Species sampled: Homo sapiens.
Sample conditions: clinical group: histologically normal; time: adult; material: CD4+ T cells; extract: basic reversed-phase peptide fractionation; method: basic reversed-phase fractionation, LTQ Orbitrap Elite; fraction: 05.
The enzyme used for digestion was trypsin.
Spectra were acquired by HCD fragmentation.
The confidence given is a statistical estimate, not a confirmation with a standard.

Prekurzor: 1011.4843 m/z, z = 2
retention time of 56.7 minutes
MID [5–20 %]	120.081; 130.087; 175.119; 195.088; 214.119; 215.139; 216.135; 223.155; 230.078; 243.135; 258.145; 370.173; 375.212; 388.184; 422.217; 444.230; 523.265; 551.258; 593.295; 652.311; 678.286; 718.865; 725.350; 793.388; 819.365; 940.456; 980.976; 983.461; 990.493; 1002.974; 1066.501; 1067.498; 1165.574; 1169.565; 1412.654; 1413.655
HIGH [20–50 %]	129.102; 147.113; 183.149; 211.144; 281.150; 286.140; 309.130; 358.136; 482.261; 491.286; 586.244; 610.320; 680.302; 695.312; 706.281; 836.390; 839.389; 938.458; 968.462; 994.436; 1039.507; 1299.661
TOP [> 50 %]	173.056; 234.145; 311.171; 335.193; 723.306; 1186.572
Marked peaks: Imm-F 120.081, y1-H2O 129.102, y1-NH3 130.087, y1 147.113, b1 173.056, GH internal 195.088, VN internal 214.119, IE-CO internal 215.139, y2-H2O 216.135, ND internal 230.078, y2 234.145, IE internal 243.135, a2 258.145, b2 286.140, NGH internal 309.130, y3 335.193, NDQ internal 358.136, NGHI internal 422.217, y4 482.261, b5 586.244, y5-NH3 593.295, y5 610.320, a6 695.312, b6-NH3 706.281, y12++ 718.865, b6 723.306, y6 725.350, b7-NH3 819.365, b7 836.390, y7 839.389, y8 938.458, b8 983.461, prec-NH3++ 1002.974, y9 1039.507, b9-H2O 1066.501, b9-H2O M+1 1067.498, b10-H2O 1165.574, y10 1186.572, y11 1299.661, b12 1412.654, b12 M+1 1413.655
Sequence: [+43.0058]-EIENGHIFTVNDQFTSK (99%)
Measured neutral mass: 2020.954 Da